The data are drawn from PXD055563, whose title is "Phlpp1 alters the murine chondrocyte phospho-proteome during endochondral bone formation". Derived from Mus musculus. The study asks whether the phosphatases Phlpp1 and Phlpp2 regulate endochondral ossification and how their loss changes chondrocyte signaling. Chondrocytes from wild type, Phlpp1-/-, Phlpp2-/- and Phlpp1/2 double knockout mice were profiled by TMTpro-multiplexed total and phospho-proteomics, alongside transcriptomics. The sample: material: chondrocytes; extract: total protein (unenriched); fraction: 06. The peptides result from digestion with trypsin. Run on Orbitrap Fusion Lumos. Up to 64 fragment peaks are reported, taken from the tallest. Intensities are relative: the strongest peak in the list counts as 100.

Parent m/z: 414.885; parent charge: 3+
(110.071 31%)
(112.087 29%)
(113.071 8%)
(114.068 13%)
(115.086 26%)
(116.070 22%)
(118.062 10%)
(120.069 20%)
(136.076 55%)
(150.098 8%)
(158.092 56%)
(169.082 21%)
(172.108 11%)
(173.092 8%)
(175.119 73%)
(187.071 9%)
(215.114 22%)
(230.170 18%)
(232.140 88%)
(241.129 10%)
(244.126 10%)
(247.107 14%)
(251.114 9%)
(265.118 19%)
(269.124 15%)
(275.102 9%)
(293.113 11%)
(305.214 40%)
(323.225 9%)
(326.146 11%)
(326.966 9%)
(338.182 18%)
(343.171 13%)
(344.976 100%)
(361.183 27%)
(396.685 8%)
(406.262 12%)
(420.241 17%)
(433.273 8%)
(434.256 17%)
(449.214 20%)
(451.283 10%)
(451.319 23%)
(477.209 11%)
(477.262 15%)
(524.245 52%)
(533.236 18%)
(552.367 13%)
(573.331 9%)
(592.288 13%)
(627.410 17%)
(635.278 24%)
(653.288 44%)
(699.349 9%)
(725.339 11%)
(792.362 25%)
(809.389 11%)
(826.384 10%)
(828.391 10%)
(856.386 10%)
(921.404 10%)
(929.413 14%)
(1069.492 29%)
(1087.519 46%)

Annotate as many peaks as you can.
175.119	y1
232.140	y2
361.183	y3
524.245	y4
653.288	y5
809.389	y6
434.256	b1
158.092	y1-NH3
215.114	y2-NH3
343.171	y3-H2O
635.278	y5-H2O
792.362	y6-NH3
396.685	y6-NH3^2+
573.331	b2-NH3
406.262	a1
449.214	int REY
112.087	imm(R-NH3)
136.076	imm(Y)
305.214	cleaved tag

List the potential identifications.
[+304.2071]-EREYEGR, 99%

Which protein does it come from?
BTB/POZ domain-containing protein KCTD4 (Kctd4, Q9D7X1), residues 11 to 17.

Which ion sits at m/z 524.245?
The peak at m/z 524.245 is assigned to y4, which represents the last 4 residues (YEGR), charge 1+.

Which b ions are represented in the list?
b1.